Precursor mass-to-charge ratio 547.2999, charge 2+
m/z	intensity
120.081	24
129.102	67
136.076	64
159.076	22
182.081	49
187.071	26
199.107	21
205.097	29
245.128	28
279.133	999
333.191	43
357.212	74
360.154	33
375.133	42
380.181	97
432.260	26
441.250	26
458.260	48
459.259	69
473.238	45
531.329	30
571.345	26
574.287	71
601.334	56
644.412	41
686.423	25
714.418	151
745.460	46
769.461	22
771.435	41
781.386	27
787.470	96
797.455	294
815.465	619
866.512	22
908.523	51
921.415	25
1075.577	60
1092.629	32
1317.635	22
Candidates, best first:
1) KLDPFLTPY | confident
Formula: C54H80N10O14
Precursor error: -0.3 ppm
Bonds covered: 5 of 8
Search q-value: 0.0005
From protein: LINE-1 retrotransposable element ORF2 protein (O00370)
Taxon: Homo sapiens
Matched peaks: Imm-F at 120.081; Imm-Y at 136.076; y1 at 182.081; internal TP at 199.107; internal PF at 245.128; y2 at 279.133; b3 at 357.212; internal DPF at 360.154; y3 at 380.181; internal PFLT at 459.259; internal LDPF at 473.238; b5 at 601.334; a6 at 686.423; b6 at 714.418; a7 at 787.470; b7-H2O at 797.455; b7 at 815.465
Likely co-fragmented peptide: GEYTLVVKW [z=2] - b2 at 187.071; y1 at 205.097; y2 at 333.191; y3 at 432.260; y4 at 531.329; y5 at 644.412; y6 at 745.460; y7 at 908.523

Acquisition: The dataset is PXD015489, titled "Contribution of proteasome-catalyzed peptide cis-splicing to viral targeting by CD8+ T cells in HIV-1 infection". Sample from Homo sapiens. Sample conditions: strain: C8166; material: T cell line cells; treatment: uninfected; extract: HLA class I-bound peptides (W6/32 immunoprecipitation). Protease digestion: not performed. Source instrument: Orbitrap Fusion Lumos.